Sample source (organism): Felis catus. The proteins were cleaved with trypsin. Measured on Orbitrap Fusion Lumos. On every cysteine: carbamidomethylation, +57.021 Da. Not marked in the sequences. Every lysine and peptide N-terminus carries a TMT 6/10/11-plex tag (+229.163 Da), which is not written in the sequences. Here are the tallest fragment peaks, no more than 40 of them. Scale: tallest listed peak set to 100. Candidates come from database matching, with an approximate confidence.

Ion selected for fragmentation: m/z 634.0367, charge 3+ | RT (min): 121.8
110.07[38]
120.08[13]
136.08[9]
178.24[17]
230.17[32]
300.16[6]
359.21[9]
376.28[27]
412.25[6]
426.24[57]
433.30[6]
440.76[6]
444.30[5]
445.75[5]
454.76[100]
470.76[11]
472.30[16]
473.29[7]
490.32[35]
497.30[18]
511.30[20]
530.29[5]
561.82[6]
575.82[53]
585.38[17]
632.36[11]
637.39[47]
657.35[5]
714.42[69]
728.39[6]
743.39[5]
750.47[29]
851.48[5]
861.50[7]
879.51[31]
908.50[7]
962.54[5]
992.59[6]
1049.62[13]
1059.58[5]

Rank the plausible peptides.
EIIEHGIELFNK
Assignment confidence: confident

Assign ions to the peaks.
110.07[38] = H immonium
120.08[13] = F immonium
136.08[9] = ?
178.24[17] = ?
230.17[32] = cleaved tag
300.16[6] = int GIE
359.21[9] = b1
376.28[27] = y1
412.25[6] = ?
426.24[57] = b5 2+
433.30[6] = ?
440.76[6] = ?
444.30[5] = a2
445.75[5] = b6-H2O 2+
454.76[100] = b6 2+
470.76[11] = ?
472.30[16] = b2
473.29[7] = y2-NH3
490.32[35] = y2
497.30[18] = ?
511.30[20] = b7 2+
530.29[5] = ?
561.82[6] = ?
575.82[53] = b8 2+
585.38[17] = b3
632.36[11] = b9 2+
637.39[47] = y3
657.35[5] = ?
714.42[69] = b4
728.39[6] = ?
743.39[5] = ?
750.47[29] = y4
851.48[5] = b5
861.50[7] = y5-H2O
879.51[31] = y5
908.50[7] = b6
962.54[5] = ?
992.59[6] = y6
1049.62[13] = y7
1059.58[5] = ?

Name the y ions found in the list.
y1, y2, y3, y4, y5, y6 and y7.